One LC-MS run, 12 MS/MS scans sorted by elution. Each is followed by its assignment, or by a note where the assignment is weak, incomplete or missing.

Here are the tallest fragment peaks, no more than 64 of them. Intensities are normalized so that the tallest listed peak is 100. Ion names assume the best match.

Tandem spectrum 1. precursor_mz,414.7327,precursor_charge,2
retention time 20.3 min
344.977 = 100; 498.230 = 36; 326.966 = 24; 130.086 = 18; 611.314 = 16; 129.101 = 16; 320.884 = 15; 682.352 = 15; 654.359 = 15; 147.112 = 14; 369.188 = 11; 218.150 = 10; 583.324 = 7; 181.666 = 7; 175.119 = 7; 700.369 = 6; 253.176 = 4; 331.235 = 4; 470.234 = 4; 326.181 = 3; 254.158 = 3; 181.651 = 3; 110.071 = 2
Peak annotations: y1 at 147.112, y2 at 218.150, y3 at 331.235, b2 at 254.158, b3 at 369.188, b4 at 498.230, b5 at 611.314, b6 at 682.352, y1-H2O at 129.101, y1-NH3 at 130.086, a4 at 470.234, a6 at 654.359
Assignment: RPDELAK
Assignment confidence: secure
Error: +0.9 ppm
Neutral mass: 827.451 Da
Residues whose order the peaks leave open: R1-P2

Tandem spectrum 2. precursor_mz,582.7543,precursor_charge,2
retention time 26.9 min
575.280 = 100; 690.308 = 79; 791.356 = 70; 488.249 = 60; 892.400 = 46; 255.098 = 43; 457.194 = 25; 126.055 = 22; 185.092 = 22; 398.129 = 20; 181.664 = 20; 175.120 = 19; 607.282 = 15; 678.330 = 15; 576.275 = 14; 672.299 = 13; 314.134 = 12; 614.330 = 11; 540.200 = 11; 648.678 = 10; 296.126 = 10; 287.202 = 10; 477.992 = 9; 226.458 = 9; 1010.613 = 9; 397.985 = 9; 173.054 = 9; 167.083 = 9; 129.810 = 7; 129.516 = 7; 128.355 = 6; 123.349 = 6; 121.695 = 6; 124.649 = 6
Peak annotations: y1 at 175.120, y4 at 488.249, y5 at 575.280, y6 at 690.308, y7 at 791.356, y8 at 892.400, y6-H2O at 672.299, b2-H2O at 255.098, b4-H2O at 457.194, internal SP-H2O at 167.083, internal SP at 185.092, internal PSE-H2O at 296.126, internal PSE at 314.134
Assignment: (+42.01)-TETTDSPSER
Assignment confidence: secure
Error: -0.2 ppm
Neutral mass: 1163.494 Da
Residues whose order the peaks leave open: T1-E2, P7-E9

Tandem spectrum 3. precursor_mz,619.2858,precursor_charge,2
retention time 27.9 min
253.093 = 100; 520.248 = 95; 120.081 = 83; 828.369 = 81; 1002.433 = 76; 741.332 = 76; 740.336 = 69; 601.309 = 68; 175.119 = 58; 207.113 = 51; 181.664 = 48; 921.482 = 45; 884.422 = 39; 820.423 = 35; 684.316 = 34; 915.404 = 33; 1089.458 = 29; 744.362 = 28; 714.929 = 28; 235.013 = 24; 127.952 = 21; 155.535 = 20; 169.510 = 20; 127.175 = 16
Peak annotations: y1 at 175.119, y5 at 684.316, y7 at 884.422, b2 at 253.093, y4-NH3 at 520.248, y8-CH4SO at 921.482
Assignment: DHTTVM(+15.99)YAQR
Assignment confidence: probable
Error: +1.1 ppm
Neutral mass: 1236.557 Da
Residues whose order the peaks leave open: D1-H2, T4-V5, M6-Q9

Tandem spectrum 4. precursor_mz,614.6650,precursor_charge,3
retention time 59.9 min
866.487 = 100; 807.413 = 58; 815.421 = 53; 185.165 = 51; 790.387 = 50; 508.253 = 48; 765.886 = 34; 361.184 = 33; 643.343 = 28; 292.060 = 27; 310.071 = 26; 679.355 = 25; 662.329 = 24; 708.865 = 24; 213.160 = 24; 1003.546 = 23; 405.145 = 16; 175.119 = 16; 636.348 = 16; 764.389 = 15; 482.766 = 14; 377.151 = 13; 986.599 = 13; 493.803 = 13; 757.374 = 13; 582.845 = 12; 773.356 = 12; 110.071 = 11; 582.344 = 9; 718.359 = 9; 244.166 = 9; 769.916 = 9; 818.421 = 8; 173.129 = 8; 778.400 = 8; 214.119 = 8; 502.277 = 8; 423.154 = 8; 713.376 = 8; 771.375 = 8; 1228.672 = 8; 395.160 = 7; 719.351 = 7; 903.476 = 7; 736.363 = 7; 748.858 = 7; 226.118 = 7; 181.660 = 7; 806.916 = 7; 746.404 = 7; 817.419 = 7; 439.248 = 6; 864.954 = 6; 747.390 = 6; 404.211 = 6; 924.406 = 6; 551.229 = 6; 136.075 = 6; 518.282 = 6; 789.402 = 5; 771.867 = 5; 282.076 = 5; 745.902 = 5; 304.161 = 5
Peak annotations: y1 at 175.119, y8 at 866.487, y9 at 1003.546, y9^2 at 502.277, y12^2 at 643.343, y13^2 at 708.865, y14^2 at 765.886, y15^2 at 815.421, y16^2 at 864.954, b2 at 213.160, y14-NH3^2 at 757.374, a2 at 185.165, Imm-H at 110.071
Assignment: IVVNMGPQHPSTHGVLR
Assignment confidence: secure
Error: +0.1 ppm
Neutral mass: 1840.973 Da
Residues whose order the peaks leave open: G6-Q8, P10-L16

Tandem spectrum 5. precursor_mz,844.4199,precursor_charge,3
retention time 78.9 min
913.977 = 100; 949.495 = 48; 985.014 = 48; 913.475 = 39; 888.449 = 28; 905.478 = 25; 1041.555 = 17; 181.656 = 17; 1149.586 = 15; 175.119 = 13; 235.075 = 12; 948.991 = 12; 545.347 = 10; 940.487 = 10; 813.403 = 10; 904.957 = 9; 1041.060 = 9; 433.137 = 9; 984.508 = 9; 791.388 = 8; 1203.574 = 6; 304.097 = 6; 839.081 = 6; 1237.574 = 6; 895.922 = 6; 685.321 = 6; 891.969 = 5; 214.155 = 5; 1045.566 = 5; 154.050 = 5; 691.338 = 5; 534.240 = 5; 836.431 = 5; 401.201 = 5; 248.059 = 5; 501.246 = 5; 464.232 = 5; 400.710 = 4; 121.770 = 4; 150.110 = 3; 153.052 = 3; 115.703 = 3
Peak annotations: y1 at 175.119, y4 at 545.347, y14^2 at 836.431, y16^2 at 913.475, y17^2 at 948.991, y18^2 at 984.508, y19^2 at 1041.060, b2 at 235.075, y16-NH3^2 at 904.957, y17-NH3^2 at 940.487, b3-H2O at 304.097, b4-H2O at 433.137, internal SELA at 401.201, y19^2 iso1 at 1041.555
Assignment: SM(+15.99)SELAAPGNTPSLDEVRDKIER
Assignment confidence: probable
Error: +1.8 ppm
Neutral mass: 2530.238 Da
Residues whose order the peaks leave open: S1-M2, S3-E4, P8-G9, N10-D19, K20-E22

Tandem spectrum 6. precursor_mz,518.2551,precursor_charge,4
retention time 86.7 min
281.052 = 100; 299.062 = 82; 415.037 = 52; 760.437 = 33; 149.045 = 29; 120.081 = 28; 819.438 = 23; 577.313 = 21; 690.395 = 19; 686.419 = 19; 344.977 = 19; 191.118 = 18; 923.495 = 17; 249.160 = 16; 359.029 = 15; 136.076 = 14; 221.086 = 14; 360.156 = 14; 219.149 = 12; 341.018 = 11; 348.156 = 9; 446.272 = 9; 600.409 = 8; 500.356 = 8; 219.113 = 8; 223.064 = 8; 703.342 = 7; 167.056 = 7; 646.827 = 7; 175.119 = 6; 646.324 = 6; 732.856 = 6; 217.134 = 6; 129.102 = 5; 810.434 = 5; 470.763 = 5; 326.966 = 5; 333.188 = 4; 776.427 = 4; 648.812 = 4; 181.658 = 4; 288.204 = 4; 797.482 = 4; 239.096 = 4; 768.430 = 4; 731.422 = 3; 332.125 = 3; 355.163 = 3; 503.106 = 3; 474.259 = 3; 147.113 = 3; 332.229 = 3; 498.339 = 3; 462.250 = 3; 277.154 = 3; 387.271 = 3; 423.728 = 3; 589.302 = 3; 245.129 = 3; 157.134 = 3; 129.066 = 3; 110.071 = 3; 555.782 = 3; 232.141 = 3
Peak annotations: y1 at 147.113, y3 at 332.229, y7 at 810.434, y8^2 at 474.259, y9^2 at 555.782, y11^2 at 648.812, y13^2 at 732.856, b6 at 703.342, y1-H2O at 129.102, a2 at 219.149, Imm-H at 110.071, Imm-F at 120.081, Imm-Y at 136.076
Assignment: FVPFDPAADYHTYVDGKK
Assignment confidence: probable
Error: +0.9 ppm
Neutral mass: 2068.991 Da
Residues whose order the peaks leave open: F1-D5, A8-D9, T12-D15, G16-K17

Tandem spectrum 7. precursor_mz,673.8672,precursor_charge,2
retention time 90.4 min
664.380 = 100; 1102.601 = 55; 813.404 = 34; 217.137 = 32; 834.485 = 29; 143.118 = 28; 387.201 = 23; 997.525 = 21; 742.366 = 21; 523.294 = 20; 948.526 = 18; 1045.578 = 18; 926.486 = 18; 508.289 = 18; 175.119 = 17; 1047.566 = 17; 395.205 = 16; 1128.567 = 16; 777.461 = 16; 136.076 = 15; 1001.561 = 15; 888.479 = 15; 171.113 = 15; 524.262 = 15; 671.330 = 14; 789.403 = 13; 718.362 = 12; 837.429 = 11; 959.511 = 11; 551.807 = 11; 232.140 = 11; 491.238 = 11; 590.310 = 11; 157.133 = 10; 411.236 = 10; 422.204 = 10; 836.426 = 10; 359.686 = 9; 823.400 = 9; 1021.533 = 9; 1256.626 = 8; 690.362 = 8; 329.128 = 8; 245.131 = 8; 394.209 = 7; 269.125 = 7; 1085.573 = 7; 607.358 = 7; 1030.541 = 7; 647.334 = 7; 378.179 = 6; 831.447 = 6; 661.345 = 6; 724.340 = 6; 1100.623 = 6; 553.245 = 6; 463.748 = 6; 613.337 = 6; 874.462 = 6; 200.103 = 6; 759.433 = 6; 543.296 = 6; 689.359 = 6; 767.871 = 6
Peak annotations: y1 at 175.119, y2 at 232.140, y3 at 395.205, y4 at 508.289, y5 at 607.358, y6 at 664.380, y7 at 777.461, y8 at 834.485, y9 at 948.526, y10 at 1045.578, y10^2 at 523.294, y11 at 1102.601, y11^2 at 551.807, b2 at 245.131, y3-NH3 at 378.179, y11-NH3 at 1085.573, y11-NH3^2 at 543.296, b6-NH3 at 553.245, a2 at 217.137, internal GPN at 269.125, Imm-Y at 136.076
Assignment: MLGPNGIGVLYGR
Assignment confidence: secure
Error: +1.6 ppm
Neutral mass: 1345.720 Da
Residues whose order the peaks leave open: M1-L2
Probable second peptide in the scan: GLAPGGHAAVGAAQGGYGAMALAAFHPDR (4+, m/z 673.59): b2 at 171.113, y3 at 387.201, y4 at 524.262, b7 at 590.310, b8 at 661.345, y5 at 671.330, y6 at 742.366, y7 at 813.404, b10 at 831.447, y8 at 926.486, b12 at 959.511, y9 at 997.525, b13 at 1030.541, y10 at 1128.567, y12 at 1256.626

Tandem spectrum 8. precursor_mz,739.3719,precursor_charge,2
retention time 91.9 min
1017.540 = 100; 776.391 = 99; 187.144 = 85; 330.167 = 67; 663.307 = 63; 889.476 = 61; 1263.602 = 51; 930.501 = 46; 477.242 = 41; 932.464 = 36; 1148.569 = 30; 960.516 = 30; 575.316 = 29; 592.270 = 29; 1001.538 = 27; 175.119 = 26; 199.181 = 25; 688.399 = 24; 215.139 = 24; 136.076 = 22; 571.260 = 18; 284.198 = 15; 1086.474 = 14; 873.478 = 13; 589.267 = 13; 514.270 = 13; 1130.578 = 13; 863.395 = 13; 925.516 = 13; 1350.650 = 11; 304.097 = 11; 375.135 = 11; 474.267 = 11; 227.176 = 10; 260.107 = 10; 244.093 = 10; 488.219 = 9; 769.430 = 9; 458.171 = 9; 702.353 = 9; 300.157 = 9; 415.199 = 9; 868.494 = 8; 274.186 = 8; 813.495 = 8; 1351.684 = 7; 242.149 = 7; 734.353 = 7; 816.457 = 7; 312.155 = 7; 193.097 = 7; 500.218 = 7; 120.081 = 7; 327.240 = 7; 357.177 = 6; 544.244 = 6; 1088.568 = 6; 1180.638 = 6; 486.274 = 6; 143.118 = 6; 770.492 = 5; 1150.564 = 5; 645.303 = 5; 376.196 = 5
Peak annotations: y1 at 175.119, y3 at 376.196, y4 at 477.242, y5 at 592.270, y6 at 663.307, y7 at 776.391, y8 at 889.476, y9 at 960.516, y10 at 1017.540, y11 at 1148.569, y12 at 1263.602, b2 at 215.139, b3 at 330.167, b6 at 589.267, b7 at 702.353, y6-H2O at 645.303, b3-H2O at 312.155, b5-H2O at 500.218, b6-H2O at 571.260, a2 at 187.144, internal GAI at 242.149, internal MGA at 260.107, internal LAD at 300.157, internal DMG at 304.097, internal DMGA at 375.135
Assignment: TLDMGAILADTSNR
Assignment confidence: secure
Error: +3.4 ppm
Neutral mass: 1476.729 Da
Residues whose order the peaks leave open: T1-L2, S12-N13
Probable second peptide in the scan: LIGAPPGYVGYEAGGQLTEAVR (3+, m/z 740.06): b2 at 227.176, y2 at 274.186, b3 at 284.198, y4 at 474.267, y5 at 575.316, y6 at 688.399, b8 at 769.430, y7 at 816.457, b9 at 868.494, y8 at 873.478, b10 at 925.516, y9 at 930.501, y10 at 1001.538, y11 at 1130.578

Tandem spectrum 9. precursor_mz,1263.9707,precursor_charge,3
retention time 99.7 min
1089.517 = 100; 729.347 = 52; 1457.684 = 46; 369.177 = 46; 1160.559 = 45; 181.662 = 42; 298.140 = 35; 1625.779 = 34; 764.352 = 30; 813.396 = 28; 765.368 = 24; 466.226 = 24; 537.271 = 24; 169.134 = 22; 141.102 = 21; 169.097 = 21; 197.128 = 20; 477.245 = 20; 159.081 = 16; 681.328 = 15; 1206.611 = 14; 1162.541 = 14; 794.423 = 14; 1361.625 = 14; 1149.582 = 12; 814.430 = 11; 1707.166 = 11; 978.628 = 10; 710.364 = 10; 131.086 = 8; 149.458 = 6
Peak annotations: y5 at 477.245, y8 at 764.352, y11 at 1089.517, y12 at 1160.559, y15 at 1457.684, y15^2 at 729.347, y17 at 1625.779, y17^2 at 813.396, internal AP-CO at 141.102, internal AP at 169.097, internal PV-CO at 169.134, internal PV at 197.128, internal EAP at 298.140, internal APAE at 369.177, internal PAPAEA at 537.271
Assignment: AAVSSFGISGTNAHLILEEAPVPAPAEAPVEASESTGGR
Assignment confidence: uncertain
Neutral mass: 3788.890 Da

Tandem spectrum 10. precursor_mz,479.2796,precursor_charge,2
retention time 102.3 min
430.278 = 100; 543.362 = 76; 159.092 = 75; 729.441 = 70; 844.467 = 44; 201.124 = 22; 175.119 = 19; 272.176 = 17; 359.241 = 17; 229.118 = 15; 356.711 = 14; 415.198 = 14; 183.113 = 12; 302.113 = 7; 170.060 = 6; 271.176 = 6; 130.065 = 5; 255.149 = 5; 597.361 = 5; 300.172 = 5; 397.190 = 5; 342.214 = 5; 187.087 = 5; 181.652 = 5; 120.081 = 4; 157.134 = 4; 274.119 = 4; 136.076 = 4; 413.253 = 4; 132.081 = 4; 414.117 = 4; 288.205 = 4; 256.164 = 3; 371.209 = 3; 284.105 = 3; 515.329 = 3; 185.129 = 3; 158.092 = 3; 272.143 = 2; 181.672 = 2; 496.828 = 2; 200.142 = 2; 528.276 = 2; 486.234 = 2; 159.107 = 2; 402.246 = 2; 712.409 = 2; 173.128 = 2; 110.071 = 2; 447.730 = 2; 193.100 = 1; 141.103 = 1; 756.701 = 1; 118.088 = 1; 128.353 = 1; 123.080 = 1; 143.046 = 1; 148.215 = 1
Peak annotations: y1 at 175.119, y2 at 288.205, y3 at 359.241, y4 at 430.278, y5 at 543.362, y6 at 729.441, y7 at 844.467, b2 at 229.118, b3 at 415.198, y1-NH3 at 158.092, y2-NH3 at 271.176, y3-NH3 at 342.214, y4-NH3 at 413.253, y6-NH3 at 712.409, y6-NH3^2 at 356.711, b3-H2O at 397.190, a2 at 201.124, internal LA-CO at 157.134, internal LA at 185.129, internal LAA at 256.164, internal WL-CO at 272.176, internal DW-CO at 274.119, internal WL at 300.172, internal DW at 302.113, internal WLA at 371.209, internal DWLA at 486.234, Imm-W at 159.092
Assignment: LDWLAALR
Assignment confidence: secure
Error: +0.3 ppm
Neutral mass: 956.545 Da
Residues whose order the peaks leave open: none

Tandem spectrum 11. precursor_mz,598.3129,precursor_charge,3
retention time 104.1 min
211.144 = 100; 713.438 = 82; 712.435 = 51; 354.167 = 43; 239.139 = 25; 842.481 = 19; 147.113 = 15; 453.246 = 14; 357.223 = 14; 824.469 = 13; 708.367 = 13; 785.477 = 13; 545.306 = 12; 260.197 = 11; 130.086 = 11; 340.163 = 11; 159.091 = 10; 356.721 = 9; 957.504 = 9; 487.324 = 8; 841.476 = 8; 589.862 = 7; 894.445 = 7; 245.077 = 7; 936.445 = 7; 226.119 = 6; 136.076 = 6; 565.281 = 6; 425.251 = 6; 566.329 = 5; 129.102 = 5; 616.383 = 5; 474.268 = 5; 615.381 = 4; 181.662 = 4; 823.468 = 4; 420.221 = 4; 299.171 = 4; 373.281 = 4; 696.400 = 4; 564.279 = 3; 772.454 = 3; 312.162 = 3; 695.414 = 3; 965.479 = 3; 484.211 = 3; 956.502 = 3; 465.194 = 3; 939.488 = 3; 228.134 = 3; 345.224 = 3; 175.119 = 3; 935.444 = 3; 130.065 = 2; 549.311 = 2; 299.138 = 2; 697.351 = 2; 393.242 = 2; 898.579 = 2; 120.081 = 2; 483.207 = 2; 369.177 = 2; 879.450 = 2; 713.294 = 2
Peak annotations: y1 at 175.119, y3 at 345.224, y4 at 474.268, y5 at 545.306, y6 at 708.367, y7 at 894.445, y8 at 965.479, b7-H2O at 697.351, Imm-Y at 136.076, Imm-W at 159.091
Assignment: IQDAVTSLAWYAELGR
Assignment confidence: probable
Error: +0.7 ppm
Neutral mass: 1791.917 Da
Residues whose order the peaks leave open: I1-L8, L14-G15

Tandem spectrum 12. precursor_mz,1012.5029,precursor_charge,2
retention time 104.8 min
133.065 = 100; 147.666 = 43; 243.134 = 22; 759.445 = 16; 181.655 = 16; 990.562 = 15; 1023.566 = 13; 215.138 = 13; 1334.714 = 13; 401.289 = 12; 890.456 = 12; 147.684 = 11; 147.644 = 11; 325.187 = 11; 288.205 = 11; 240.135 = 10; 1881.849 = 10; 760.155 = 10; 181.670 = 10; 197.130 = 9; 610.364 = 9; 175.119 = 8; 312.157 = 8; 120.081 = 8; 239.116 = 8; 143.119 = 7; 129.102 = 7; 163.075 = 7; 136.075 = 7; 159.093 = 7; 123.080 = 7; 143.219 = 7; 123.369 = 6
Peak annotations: y1 at 175.119, y2 at 288.205, y3 at 401.289, y8 at 990.562, b2 at 243.134, a2 at 215.138
Assignment: LEIADDM(+15.99)TESM(+15.99)LELLLR
Assignment confidence: probable
Error: +2.9 ppm
Neutral mass: 2022.991 Da
Residues whose order the peaks leave open: L1-E2, I3-E9, S10-L14

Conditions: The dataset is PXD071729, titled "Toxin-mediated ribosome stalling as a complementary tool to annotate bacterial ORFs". The analysed material came from Mycobacterium tuberculosis H37Rv. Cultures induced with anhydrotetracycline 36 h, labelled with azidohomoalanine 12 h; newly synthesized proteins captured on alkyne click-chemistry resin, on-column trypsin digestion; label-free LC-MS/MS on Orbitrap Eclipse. Digest: trypsin. For these measurements the instrument was Orbitrap Eclipse.